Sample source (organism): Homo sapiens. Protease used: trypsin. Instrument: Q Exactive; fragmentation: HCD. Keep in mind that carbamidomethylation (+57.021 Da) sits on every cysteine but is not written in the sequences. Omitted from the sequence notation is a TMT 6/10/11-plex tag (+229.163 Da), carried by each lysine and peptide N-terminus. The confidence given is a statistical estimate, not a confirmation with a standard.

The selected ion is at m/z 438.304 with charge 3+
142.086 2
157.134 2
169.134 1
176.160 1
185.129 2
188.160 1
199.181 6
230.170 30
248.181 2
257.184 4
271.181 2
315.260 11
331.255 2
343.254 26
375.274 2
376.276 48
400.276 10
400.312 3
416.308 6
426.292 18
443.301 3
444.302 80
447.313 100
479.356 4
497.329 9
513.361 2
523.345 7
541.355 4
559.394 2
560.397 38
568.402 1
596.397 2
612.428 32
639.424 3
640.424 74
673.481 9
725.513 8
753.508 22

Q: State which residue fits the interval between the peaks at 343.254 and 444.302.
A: The gap equals 101.048 and corresponds to threonine (T), which has a residue mass of 101.048.

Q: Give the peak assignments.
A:
mz,ion
157.134,internal LA-CO
185.129,internal LA
230.170,cleaved tag
315.260,a1+
343.254,b1+
376.276,y1+
416.308,a2+
426.292,b2-H2O+
444.302,b2+
447.313,y2+
513.361,a3+
523.345,b3-H2O+
541.355,b3+
560.397,y3+
612.428,a4+
640.424,b4+
673.481,y4+
725.513,a5+
753.508,b5+

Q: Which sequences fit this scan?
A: LTPVLLAK
Confidence: 99%